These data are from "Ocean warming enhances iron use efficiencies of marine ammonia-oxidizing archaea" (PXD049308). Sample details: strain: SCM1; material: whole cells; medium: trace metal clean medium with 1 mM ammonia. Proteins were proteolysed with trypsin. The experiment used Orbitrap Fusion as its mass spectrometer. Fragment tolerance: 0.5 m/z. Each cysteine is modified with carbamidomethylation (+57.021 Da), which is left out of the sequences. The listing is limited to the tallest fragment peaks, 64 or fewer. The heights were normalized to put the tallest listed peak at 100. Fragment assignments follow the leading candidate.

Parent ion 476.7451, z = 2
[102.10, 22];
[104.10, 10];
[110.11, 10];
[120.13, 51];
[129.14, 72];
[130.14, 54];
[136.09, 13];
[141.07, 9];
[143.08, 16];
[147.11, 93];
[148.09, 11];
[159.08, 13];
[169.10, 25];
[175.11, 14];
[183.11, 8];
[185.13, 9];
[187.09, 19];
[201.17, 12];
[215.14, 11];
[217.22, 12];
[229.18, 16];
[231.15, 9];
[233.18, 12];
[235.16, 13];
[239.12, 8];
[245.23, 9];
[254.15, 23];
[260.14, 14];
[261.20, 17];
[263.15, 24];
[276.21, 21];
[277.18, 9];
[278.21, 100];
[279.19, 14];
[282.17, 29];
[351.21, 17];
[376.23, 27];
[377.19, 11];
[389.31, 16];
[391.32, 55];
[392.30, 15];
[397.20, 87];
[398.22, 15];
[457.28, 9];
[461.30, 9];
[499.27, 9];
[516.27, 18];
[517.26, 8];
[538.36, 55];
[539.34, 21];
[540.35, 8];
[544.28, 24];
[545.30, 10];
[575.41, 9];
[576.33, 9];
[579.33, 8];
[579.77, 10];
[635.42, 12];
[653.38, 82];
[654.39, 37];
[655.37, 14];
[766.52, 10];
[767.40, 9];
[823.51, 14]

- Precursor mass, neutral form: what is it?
  951.476 Da [(m/z − 1.00728) × 2].

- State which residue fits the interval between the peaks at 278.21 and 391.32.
  Subtraction gives 113.11, which matches the residue mass of leucine or isoleucine (L/I) (113.08).

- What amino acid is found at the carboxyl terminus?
  That is lysine (K).

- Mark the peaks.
  147.11 (y1 +K), 278.21 (y2 +M), 391.32 (y3 +L), 538.36 (y4 +F), 653.38 (y5 +D), 766.52 (y6 +L), 823.51 (y7 +G), 187.09 (b2 +EG), 129.14 (y1-H2O), 260.14 (y2-H2O), 261.20 (y2-NH3), 169.10 (b2-H2O), 282.17 (b3-H2O), 397.20 (b4-H2O), 544.28 (b5-H2O), 102.10 (a1), 159.08 (a2), 104.10 (immonium M), 120.13 (immonium F), 392.30 (y3 isotope), 398.22 (b4-H2O isotope), 539.34 (y4 isotope), 545.30 (b5-H2O isotope), 654.39 (y5 isotope)

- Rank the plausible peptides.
  EGLDFLMK, 0.99

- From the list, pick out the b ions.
  b2.

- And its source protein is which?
  SNF2-related protein (Nmar_0726, A9A4D3), residues 120 to 127.

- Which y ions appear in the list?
  y1, y2, y3, y4, y5, y6 and y7.

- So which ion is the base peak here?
  The ion y2 accounts for m/z 278.21: the last 2 residues (MK), charge 1+.